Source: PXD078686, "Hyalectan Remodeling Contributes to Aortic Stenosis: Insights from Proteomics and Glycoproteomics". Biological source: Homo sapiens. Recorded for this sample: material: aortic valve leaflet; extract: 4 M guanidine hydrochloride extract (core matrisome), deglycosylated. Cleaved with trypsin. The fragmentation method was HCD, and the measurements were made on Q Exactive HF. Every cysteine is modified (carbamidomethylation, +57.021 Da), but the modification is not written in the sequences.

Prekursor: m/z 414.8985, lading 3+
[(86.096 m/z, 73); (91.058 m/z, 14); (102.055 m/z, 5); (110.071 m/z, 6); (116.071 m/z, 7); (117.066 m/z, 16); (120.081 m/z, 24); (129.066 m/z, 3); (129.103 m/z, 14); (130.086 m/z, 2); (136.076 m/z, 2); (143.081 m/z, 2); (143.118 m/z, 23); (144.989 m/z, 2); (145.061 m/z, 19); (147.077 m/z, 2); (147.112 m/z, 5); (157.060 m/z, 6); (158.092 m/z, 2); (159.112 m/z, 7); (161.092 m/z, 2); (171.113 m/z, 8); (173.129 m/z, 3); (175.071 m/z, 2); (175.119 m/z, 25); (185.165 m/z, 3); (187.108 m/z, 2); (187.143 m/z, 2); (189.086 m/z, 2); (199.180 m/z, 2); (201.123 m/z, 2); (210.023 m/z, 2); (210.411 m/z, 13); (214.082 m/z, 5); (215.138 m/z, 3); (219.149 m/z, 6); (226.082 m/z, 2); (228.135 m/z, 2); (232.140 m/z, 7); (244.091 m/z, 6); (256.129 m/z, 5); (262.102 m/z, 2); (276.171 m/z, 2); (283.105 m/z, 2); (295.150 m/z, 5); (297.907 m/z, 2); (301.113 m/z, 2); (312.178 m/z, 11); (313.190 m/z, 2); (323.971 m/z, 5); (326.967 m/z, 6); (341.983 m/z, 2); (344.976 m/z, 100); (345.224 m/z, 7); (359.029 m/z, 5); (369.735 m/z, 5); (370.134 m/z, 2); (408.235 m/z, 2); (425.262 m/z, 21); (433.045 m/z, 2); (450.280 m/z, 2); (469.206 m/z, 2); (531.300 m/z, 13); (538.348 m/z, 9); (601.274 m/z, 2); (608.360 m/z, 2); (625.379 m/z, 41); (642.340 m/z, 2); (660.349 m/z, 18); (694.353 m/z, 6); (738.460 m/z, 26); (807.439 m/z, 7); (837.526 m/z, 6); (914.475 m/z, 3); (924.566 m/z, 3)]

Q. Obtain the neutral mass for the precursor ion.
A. Mass (neutral) 1241.674 Da, computed as (m/z − 1.00728) × 3.

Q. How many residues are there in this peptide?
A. It has 12 residues.

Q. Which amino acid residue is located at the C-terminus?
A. Arginine, written R.

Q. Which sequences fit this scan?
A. {"SGSSSVLSLLHR": "99%"}

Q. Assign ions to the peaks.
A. 175.119: y1 +R | 312.178: y2 +H | 425.262: y3 +L | 538.348: y4 +L | 625.379: y5 +S | 313.190: y5++ | 738.460: y6 +L | 369.735: y6++ | 837.526: y7 +V | 924.566: y8 +S | 145.061: b2 +SG | 158.092: y1-NH3 | 295.150: y2-NH3 | 408.235: y3-NH3 | 214.082: b3-H2O | 301.113: b4-H2O | 117.066: a2 | 147.077: int(SS-CO) | 157.060: int(SS-H2O) | 159.112: int(SV-CO) | 173.129: int(LS-CO) | 175.071: int(SS) | 187.108: int(SV) | 201.123: int(LS) | 244.091: int(SSS-H2O) | 262.102: int(SSS) | 86.096: imm(L/I) | 110.071: imm(H)

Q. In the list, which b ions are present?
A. b2.

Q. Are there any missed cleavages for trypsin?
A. No, none.

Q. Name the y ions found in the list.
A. y1, y2, y3, y4, y5, y6, y7 and y8.

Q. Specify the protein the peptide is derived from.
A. Galactose-3-O-sulfotransferase 4 (GAL3ST4, Q96RP7), residues 77 to 88.